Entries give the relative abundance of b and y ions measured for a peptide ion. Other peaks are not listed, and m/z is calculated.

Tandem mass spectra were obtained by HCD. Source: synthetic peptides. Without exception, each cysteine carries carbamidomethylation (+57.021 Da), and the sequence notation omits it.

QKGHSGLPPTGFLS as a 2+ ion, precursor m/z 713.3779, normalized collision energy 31
  106.05 (30) <y1>
  110.07 (80) <Imm-H>
  219.13 (250) <y2>
  257.16 (40) <b2>
  314.18 (10) <b3>
  403.22 (100) <b8^2>
  451.24 (50) <b4>
  451.75 (20) <b9^2>
  502.27 (40) <b10^2>
  524.27 (40) <y5>
  530.78 (240) <b11^2>
  538.27 (30) <b5>
  604.31 (390) <b12^2>
  621.32 (140) <y6>
  660.86 (200) <b13^2>
  708.38 (330) <b7>
  718.38 (999) <y7>
  805.43 (40) <b8>
  1003.53 (40) <b10>
  1060.55 (130) <b11>
  1207.62 (130) <b12>

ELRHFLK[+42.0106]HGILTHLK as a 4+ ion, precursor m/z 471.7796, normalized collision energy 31
  147.11 (420) <y1>
  243.13 (20) <b2>
  249.66 (20) <y4^2>
  260.20 (310) <y2>
  268.65 (100) <b4^2>
  306.20 (130) <y5^2>
  306.86 (10) <y8^3>
  342.18 (70) <b5^2>
  368.54 (350) <b8^3>
  387.55 (320) <b9^3>
  391.25 (80) <y7^2>
  397.26 (250) <y3>
  398.73 (20) <b6^2>
  399.24 (160) <b3>
  425.24 (80) <b10^3>
  450.27 (80) <y11^3>
  459.78 (110) <y8^2>
  483.78 (160) <b7^2>
  498.30 (519) <y4>
  536.29 (360) <b4>
  542.31 (100) <b13^3>
  544.83 (150) <y9^2>
  547.99 (30) <y13^3>
  552.31 (220) <b8^2>
  580.00 (50) <b14^3>
  580.82 (999) <b9^2>
  585.69 (50) <y14^3>
  601.37 (90) <y10^2>
  611.39 (909) <y5>
  637.36 (410) <b10^2>
  674.91 (120) <y11^2>
  683.36 (80) <b5>
  693.90 (240) <b11^2>
  724.47 (110) <y6>
  744.43 (140) <b12^2>
  781.49 (240) <y7>
  796.45 (140) <b6>
  812.96 (30) <b13^2>
  918.55 (60) <y8>
  966.55 (250) <b7>

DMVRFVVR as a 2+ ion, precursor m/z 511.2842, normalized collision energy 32
  175.12 (360) <y1>
  247.07 (150) <b2>
  274.19 (30) <y2>
  338.72 (20) <y5^2>
  346.14 (20) <b3>
  373.26 (40) <y3>
  388.25 (30) <y6^2>
  453.77 (999) <y7^2>
  520.32 (170) <y4>
  649.31 (50) <b5>
  748.38 (160) <b6>
  847.45 (200) <b7>

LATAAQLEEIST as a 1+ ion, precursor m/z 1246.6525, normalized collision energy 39
  120.07 (18) <y1>
  185.13 (944) <b2>
  207.10 (73) <y2>
  286.18 (999) <b3>
  357.21 (781) <b4>
  428.25 (763) <b5>
  556.31 (509) <b6>
  669.39 (145) <b7>
  798.44 (36) <b8>

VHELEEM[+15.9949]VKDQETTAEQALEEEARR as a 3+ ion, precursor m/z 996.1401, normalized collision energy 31
  175.12 (186) <y1>
  237.13 (999) <b2>
  240.13 (46) <b4^2>
  266.15 (46) <y4^2>
  330.67 (46) <y5^2>
  366.18 (790) <b3>
  402.26 (70) <y3>
  479.26 (163) <b4>
  531.30 (46) <y4>
  551.29 (70) <y9^2>
  608.30 (139) <b5>
  660.34 (46) <y5>
  737.35 (93) <b6>
  752.37 (70) <y13^2>
  816.89 (46) <y14^2>
  880.92 (302) <y15^2>
  938.44 (186) <y16^2>
  1002.49 (163) <y17^2>
  1052.02 (139) <y18^2>
  1101.56 (46) <y9>
  1190.06 (70) <y20^2>
  1226.57 (46) <b10>
  1301.64 (23) <y11>
  1311.12 (93) <y22^2>
  1375.64 (163) <y23^2>
  1760.84 (46) <y15>

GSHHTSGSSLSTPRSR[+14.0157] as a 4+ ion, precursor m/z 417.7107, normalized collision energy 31
  145.06 (110) <b2>
  189.13 (70) <y1>
  210.09 (60) <b4^2>
  260.62 (70) <b5^2>
  265.16 (60) <y4^2>
  276.17 (20) <y2>
  282.12 (150) <b3>
  304.13 (50) <b6^2>
  315.69 (50) <y5^2>
  332.64 (40) <b7^2>
  359.20 (629) <y6^2>
  376.16 (30) <b8^2>
  415.75 (569) <y7^2>
  419.18 (150) <b4>
  459.26 (929) <y8^2>
  462.91 (110) <y13^3>
  502.78 (519) <y9^2>
  508.59 (90) <y14^3>
  520.23 (50) <b5>
  529.32 (50) <y4>
  531.29 (999) <y10^2>
  537.60 (10) <y15^3>
  574.80 (639) <y11^2>
  625.33 (240) <y12^2>
  664.28 (20) <b7>
  693.86 (70) <y13^2>
  717.40 (40) <y6>

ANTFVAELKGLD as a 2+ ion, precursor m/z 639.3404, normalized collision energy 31
  134.04 (70) <y1>
  186.09 (549) <b2>
  287.14 (569) <b3>
  304.15 (20) <y3>
  432.25 (490) <y4>
  434.20 (130) <b4>
  545.33 (300) <y5>
  674.37 (220) <y6>
  745.41 (999) <y7>
  844.48 (609) <y8>
  991.55 (240) <y9>
  1031.55 (50) <b10>
  1092.59 (130) <y10>